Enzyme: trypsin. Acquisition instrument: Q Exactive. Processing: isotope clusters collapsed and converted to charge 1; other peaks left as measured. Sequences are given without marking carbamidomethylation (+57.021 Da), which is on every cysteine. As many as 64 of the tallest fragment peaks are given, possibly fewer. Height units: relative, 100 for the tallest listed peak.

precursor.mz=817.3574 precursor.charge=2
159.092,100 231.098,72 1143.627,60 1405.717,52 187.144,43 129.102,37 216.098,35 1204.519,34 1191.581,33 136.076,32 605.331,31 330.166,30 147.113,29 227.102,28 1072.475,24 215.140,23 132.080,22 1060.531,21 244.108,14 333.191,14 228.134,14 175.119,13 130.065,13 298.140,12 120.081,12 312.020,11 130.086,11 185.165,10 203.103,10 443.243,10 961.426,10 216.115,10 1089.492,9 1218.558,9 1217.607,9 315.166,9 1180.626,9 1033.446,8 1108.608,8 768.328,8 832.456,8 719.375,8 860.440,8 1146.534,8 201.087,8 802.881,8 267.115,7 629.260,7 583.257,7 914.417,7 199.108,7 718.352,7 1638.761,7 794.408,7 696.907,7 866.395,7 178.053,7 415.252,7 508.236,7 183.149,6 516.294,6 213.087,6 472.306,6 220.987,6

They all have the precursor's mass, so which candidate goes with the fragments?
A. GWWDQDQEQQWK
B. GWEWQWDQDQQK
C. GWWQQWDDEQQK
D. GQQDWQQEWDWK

A

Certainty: secure, 99%
Peak identities:
129.102 → y1-H2O
130.086 → y1-NH3
147.113 → y1
159.092 → imm W
216.115 → a2
244.108 → b2
333.191 → y2
718.352 → y5
961.426 → y7
1072.475 → y8-NH3
1089.492 → y8
1204.519 → y9